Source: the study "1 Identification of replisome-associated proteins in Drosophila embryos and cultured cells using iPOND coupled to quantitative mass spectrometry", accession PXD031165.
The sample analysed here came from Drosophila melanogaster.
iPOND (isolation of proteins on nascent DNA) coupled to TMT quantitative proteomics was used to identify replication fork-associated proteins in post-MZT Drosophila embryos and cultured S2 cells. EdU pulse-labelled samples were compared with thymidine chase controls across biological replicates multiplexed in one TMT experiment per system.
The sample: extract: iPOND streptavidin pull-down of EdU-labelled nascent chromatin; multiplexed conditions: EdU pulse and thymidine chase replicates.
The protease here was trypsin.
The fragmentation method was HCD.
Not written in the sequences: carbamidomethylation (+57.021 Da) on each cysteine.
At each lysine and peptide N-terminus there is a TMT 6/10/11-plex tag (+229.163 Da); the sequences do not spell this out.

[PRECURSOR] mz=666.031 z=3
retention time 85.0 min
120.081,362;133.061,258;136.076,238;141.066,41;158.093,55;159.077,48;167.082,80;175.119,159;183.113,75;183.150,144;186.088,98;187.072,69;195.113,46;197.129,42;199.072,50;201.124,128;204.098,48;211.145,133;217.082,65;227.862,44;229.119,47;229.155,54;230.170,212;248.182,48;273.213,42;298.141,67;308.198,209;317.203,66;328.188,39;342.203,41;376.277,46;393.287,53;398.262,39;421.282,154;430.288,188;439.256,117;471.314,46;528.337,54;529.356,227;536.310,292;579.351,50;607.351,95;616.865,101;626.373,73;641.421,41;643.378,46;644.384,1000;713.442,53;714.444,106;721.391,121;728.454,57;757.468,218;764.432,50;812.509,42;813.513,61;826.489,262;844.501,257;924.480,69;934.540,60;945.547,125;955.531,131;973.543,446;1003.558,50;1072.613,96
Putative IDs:
1. SLVDISEVPPLIDANAN: 99%
Matched intensity: 70%
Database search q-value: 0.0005
Source protein: GH01188p (Dmel\CG5886, Q9VBL3)
Protein positions: 499-515
Neutral mass: 1995.071 Da
Order not fixed by the main ion series: P9-N15
Assigned peaks: b4 (644.38), b7 (973.54), internal PPLID (536.31), b6-H2O (826.49), y1 (133.06), b6 (844.50), b3 (529.36), b5 (757.47), cleaved tag (230.17), internal PPL (308.20), b2 (430.29), internal PPLI (421.28), internal PL-CO (183.15), internal PL (211.15), b7-H2O (955.53), internal IS (201.12), a7 (945.55), internal PLID (439.26), y2-H2O (186.09), b8 (1072.61), internal PPLIDA (607.35), internal IS-H2O (183.11), b4-H2O (626.37), y9 (924.48), y2-NH3 (187.07), b1 (317.20), internal SE (217.08), internal SE-H2O (199.07), y2 (204.10), internal DI (229.12), internal PP (195.11), internal VP (197.13), internal LID (342.20), internal LVD (328.19)